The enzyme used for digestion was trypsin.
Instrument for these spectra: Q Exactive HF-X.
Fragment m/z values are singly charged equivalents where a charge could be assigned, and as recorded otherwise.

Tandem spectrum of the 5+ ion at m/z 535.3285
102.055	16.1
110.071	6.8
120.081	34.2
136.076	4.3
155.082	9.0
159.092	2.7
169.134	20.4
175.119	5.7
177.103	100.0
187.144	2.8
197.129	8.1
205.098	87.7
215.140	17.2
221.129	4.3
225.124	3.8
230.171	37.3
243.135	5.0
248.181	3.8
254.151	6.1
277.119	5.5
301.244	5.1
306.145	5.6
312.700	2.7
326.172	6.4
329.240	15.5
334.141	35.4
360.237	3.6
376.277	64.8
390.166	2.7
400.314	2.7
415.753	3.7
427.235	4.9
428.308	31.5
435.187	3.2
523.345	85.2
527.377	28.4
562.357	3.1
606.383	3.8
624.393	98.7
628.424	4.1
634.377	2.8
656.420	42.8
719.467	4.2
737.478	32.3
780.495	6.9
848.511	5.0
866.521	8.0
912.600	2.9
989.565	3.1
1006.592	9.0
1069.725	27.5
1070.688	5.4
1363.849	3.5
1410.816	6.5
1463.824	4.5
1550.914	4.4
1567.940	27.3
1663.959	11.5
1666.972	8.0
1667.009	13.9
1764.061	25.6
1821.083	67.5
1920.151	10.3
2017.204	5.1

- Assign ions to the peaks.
  376.277 -> y1, 780.495 -> y4, 1006.592 -> y6, 1363.849 -> y7, 1567.940 -> y9, 1821.083 -> y12, 1920.151 -> y13, 2017.204 -> y14, 329.240 -> b1, 428.308 -> b2, 527.377 -> b3, 656.420 -> b4, 989.565 -> y6-17, 1550.914 -> y9-17, 301.244 -> a1, 400.314 -> a2, 628.424 -> a4, 254.151 -> internal PVG, 326.172 -> internal VEP, 562.357 -> internal GFK(tmt), 102.055 -> imm(E), 120.081 -> imm(F), 230.171 -> whole tag

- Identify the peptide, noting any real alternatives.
  (tmt)-VVVEPVGPVGFK(tmt)PETFRK(tmt) (very high)